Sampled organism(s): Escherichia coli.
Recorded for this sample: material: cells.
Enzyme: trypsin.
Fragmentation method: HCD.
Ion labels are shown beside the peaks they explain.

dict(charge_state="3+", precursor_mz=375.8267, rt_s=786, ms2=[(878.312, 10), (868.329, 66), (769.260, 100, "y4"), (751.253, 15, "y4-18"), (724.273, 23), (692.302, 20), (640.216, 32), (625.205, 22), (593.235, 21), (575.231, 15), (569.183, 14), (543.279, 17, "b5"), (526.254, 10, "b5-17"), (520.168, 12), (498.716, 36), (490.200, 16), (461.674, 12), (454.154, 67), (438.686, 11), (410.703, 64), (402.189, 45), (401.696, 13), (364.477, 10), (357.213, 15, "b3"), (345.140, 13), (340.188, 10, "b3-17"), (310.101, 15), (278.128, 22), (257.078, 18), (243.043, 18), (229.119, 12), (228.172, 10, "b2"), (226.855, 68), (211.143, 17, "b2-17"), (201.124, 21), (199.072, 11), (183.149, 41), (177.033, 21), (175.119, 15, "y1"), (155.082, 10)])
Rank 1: KVEADC(+305.07)R
Certainty: 85%
Chemical formula: C42H72N14O18S2
Precursor error: -0.7 ppm
Intensity explained: 21%
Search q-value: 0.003
Taxon: Escherichia coli
Measured neutral mass: 1124.458 Da